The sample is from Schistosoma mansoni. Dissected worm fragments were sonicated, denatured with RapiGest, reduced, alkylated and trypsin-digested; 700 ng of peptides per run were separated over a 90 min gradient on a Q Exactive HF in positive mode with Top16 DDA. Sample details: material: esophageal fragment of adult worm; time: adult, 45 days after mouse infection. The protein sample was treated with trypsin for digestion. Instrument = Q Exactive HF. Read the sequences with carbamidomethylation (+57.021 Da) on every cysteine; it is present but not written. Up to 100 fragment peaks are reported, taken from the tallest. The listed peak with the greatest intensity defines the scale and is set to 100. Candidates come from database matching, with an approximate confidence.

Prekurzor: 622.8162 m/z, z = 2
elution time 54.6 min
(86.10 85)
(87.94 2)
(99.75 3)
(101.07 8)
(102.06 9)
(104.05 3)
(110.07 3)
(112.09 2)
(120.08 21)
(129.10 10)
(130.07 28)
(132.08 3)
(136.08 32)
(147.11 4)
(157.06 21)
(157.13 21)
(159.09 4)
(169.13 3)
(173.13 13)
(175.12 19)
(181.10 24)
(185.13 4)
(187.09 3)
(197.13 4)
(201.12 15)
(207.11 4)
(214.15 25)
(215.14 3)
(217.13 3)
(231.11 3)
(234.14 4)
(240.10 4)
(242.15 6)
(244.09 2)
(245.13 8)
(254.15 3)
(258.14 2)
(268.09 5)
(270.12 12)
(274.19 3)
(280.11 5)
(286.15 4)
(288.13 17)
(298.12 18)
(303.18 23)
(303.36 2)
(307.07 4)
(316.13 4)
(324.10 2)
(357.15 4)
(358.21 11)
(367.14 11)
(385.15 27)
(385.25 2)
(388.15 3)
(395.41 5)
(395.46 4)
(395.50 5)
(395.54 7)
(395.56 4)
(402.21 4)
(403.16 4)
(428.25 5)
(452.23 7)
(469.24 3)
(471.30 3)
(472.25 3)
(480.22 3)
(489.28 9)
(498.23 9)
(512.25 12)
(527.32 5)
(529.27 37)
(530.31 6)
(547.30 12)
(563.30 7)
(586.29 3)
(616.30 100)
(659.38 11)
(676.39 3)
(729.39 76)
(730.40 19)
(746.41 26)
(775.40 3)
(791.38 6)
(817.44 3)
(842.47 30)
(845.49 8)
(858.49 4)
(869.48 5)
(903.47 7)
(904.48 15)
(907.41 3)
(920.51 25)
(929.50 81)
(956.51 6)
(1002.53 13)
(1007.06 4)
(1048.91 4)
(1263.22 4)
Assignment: EWSLISPEQR
Est. probability: 0.99
PTMs: none
Chemical formula: C55H85N15O18
Calculated monoisotopic mass: 1243.6197 Da
Precursor error: -1.5 ppm
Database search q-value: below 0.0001
Residues the ladder does not order: E1-W2, P7-E8
Labelled peaks: 86.10 is immonium L/I; 101.07 is immonium Q; 102.06 is a1; 112.09 is immonium R-NH3; 159.09 is immonium W; 173.13 is int. SL-CO; 175.12 is y1; 201.12 is int. SL; 286.15 is y2-NH3; 288.13 is a2; 298.12 is b2-H2O; 303.18 is y2; 316.13 is b2; 385.15 is b3-H2O; 403.16 is b3; 498.23 is b4-H2O; 512.25 is y4-NH3; 529.27 is y4; 616.30 is y5; 729.39 is y6; 842.47 is y7; 929.50 is y8